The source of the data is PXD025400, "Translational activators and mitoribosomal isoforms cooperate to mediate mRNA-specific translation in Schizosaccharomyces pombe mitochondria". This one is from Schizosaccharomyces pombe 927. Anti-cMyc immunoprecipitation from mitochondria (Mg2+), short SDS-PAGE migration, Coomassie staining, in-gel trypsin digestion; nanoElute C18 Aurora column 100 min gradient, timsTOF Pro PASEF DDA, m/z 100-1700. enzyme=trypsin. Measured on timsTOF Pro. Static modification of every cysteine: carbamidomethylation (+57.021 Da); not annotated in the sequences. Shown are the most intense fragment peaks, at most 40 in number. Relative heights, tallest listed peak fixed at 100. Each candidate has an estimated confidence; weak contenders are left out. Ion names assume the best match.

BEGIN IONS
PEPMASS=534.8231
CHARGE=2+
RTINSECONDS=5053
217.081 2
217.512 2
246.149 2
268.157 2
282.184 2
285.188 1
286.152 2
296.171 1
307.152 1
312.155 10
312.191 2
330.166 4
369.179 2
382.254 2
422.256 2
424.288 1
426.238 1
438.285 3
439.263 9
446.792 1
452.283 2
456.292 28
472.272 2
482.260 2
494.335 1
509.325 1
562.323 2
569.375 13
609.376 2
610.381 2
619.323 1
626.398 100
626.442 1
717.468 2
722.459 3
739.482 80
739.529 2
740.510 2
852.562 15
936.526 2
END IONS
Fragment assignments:
456.292,y4
569.375,y5 +L
285.188,y5 2+
626.398,y6 +G
739.482,y7 +L
852.562,y8 +L
217.081,b2 +DT
330.166,b3 +L
439.263,y4-NH3
609.376,y6-NH3
722.459,y7-NH3
312.155,b3-H2O
482.260,b5-H2O
Top candidate: DTLLGLPLAR - confident, 99%
Error: -2.1 ppm
Protein match: Probable sterol O-acyltransferase 1 (are1, Q10269)
Neutral mass: 1067.632 Da
Order not fixed by the main ion series: D1-T2, P7-R10